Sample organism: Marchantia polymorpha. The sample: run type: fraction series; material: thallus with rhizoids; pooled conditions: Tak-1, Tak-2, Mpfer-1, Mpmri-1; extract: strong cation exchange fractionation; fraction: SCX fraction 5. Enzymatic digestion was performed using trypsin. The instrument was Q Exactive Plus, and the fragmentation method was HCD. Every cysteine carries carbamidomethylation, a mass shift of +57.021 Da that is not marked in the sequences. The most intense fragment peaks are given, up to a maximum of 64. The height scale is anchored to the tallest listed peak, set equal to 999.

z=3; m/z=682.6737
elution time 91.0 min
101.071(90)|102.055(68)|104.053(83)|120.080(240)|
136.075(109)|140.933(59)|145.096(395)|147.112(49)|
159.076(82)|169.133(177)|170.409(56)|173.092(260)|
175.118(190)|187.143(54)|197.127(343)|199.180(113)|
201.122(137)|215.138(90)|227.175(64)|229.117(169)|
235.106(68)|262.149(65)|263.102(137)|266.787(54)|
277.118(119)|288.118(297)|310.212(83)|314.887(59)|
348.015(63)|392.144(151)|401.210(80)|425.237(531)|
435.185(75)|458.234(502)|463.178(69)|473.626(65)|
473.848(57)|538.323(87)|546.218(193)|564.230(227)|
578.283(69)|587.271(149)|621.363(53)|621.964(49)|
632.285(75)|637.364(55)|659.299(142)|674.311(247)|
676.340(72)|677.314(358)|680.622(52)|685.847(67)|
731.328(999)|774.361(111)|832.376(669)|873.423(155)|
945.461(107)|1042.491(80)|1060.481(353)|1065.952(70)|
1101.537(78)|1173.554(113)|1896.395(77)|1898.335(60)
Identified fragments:
175.118 y1
401.210 y3
458.234 y4
587.271 y5
674.311 y6
731.328 y7
832.376 y8
945.461 y9
1060.481 y10
1173.554 y11
173.092 b2
288.118 b3
435.185 b4
564.230 b5
677.314 b6
774.361 b7
873.423 b8
1101.537 b10
1042.491 y10-H2O
578.283 y11-H2O++
676.340 y13-H2O++
546.218 b5-H2O
659.299 b6-H2O
145.096 a2
159.076 int(TG)
169.133 int(PV-CO)
187.143 int(LT-CO)
197.127 int(PV)
201.122 int(ID-CO)
215.138 int(LT)
229.117 int(ID)
235.106 int(DF-CO)
263.102 int(DF)
277.118 int(FE)
310.212 int(IPV)
392.144 int(DFE)
425.237 int(PVID)
463.178 int(ADFE)
538.323 int(PVIDL)
102.055 Imm-E
120.080 Imm-F
ID: TADFEIPVIDLTGSEGPER 99%
Mods: none | Backbone bonds with an ion: 16 of 18 | Protein match: Fe2OG dioxygenase domain-containing protein (AXG93_4202s1100, A0A176WFT1) | Observed mass: 2044.999 Da | Order not fixed by the main ion series: T1-A2, P17-E18